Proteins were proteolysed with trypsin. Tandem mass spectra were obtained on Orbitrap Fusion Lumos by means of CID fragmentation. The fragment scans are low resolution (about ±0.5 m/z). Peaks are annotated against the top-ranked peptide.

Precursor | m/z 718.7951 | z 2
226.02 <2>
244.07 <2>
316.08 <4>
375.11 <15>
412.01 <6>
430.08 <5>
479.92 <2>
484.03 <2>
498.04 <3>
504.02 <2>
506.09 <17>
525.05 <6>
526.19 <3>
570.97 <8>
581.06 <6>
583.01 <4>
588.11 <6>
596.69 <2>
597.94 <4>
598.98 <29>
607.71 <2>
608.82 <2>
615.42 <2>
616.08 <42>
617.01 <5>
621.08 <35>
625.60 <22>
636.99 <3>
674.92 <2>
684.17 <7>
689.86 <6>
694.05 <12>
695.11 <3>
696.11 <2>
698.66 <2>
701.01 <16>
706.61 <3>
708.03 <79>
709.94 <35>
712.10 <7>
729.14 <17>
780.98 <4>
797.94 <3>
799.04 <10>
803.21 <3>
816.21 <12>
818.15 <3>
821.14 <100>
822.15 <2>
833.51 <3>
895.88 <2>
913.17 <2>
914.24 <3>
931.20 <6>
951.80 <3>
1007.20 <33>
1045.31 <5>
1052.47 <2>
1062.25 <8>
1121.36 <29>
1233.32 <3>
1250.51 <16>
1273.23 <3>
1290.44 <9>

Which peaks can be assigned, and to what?
375.11	y2
506.09	y3
621.08	y4
708.03	y5
821.14	y6
1007.20	y7
1121.36	y8
1250.51	y9
625.60	y9++
316.08	b3
430.08	b4
616.08	b5
729.14	b6
816.21	b7
931.20	b8
1062.25	b9
1290.44	b10
803.21	y6-H2O
1233.32	y9-NH3
412.01	b4-H2O
598.98	b5-NH3
712.10	b6-NH3
799.04	b7-NH3
913.17	b8-H2O
914.24	b8-NH3
1045.31	b9-NH3
1273.23	b10-NH3
588.11	a5
709.94	prec-H2O++
617.01	b5 isotope
822.15	y6 isotope

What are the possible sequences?
GEENWLSDMC[+125.0477]K
Confidence: very strong
Other contenders: -

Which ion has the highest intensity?
Peak m/z 821.14 -> y6: the last 6 residues (LSDMCK), charge 1+.